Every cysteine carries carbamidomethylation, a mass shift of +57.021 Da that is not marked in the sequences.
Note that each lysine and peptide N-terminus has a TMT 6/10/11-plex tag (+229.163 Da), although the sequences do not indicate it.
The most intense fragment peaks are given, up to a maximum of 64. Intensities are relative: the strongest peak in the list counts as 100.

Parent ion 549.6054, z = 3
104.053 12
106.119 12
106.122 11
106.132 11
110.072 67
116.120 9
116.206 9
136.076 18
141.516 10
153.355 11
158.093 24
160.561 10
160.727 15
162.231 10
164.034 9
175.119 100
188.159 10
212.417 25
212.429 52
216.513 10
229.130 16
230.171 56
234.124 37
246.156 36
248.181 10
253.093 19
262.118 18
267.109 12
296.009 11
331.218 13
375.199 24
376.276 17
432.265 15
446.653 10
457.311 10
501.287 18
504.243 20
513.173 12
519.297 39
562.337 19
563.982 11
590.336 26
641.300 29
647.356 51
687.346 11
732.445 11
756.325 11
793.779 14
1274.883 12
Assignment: TTSAGIMDHEEAR (confidence 0.99)
Bonds covered: 11 of 12
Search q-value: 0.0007
Protein match: Small ribosomal subunit protein uS8 (RPS15A, P62244)
Position in protein: 105-117
Protein's organism: Homo sapiens
Measured neutral mass: 1645.794 Da
Assigned peaks: 175.119 is y1, 110.072 is immonium H, 230.171 is cleaved tag, 647.356 is b5, 519.297 is b3, 246.156 is y2, 641.300 is y5, 590.336 is b4, 375.199 is y3, 158.093 is y1-NH3, 504.243 is y4, 562.337 is a4, 253.093 is internal-DH, 501.287 is b3-H2O, 229.130 is y2-NH3, 432.265 is b2, 331.218 is b1, 513.173 is internal-MDHE, 267.109 is internal-HE, 104.053 is immonium M, 756.325 is y6

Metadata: The biological material was derived from Homo sapiens. Sample conditions: strain: HEK293; material: cell lysate; treatment: anti-myc co-immunoprecipitation (PMP22 bait); extract: anti-myc immunoprecipitate; method: TMT 6-plex, MudPIT LC-MS/MS. Digest: trypsin. Fragmentation: HCD.